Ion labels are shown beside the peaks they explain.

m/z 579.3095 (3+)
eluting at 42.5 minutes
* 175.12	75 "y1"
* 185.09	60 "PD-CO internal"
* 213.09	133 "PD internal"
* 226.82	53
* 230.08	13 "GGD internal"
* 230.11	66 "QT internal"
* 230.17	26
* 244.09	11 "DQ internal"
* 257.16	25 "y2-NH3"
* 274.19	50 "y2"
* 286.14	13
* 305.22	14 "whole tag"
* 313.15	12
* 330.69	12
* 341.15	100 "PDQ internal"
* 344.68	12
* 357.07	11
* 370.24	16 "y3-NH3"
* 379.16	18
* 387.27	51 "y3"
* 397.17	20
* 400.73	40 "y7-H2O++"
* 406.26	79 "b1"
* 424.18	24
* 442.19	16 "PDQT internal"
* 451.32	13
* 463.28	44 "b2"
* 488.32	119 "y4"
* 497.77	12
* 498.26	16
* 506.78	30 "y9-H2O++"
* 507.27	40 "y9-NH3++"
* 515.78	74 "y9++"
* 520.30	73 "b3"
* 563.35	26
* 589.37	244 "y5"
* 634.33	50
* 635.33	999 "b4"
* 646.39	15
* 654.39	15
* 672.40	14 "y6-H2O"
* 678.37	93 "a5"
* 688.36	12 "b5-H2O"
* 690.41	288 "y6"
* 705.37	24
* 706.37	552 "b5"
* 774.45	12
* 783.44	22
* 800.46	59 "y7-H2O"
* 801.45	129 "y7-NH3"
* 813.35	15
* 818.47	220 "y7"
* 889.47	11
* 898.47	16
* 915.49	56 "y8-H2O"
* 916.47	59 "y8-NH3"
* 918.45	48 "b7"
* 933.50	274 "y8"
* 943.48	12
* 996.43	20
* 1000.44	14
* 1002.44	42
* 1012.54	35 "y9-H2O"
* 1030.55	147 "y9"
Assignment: [TMTpro]-TGGDAPDQTTTIVR (prob. 99%)
Mods: a TMTpro tag on the N-terminus
Elemental formula: C66[13C]7H123N19[15N]2O27
Precursor error: -0.4 ppm
Backbone bonds with an ion: 13 of 13
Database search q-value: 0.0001
Residues the ladder does not order: none

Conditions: The protein sample was treated with trypsin for digestion. Analysis was carried out on Orbitrap Fusion Lumos.